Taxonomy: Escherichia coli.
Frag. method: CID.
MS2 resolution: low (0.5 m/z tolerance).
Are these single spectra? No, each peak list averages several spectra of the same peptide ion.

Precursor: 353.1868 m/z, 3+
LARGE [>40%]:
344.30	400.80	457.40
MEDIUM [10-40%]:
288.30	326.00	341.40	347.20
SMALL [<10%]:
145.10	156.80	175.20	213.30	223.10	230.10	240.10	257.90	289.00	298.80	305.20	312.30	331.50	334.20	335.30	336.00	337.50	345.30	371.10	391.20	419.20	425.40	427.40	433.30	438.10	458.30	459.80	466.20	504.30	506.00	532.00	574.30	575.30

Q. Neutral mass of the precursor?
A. 1056.539 Da, obtained as 3 × (m/z − 1.00728).

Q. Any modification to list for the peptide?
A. Yes. Modification entry: oxidation on M6.

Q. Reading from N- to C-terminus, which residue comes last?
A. That is arginine (R).

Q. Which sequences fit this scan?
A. GSLLIM[Oxidation]DHR
Match confidence: 0.99
Other contenders: none close

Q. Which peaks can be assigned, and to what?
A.
m/z 145.10: b2
m/z 175.20: y1
m/z 240.10: b3-H2O
m/z 312.30: y2
m/z 344.30: y5++
m/z 347.20: p-H2O+++
m/z 400.80: y6++
m/z 457.40: y7++
m/z 574.30: y4

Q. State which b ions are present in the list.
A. b2.

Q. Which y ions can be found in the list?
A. y1, y2, y4, y5, y6 and y7.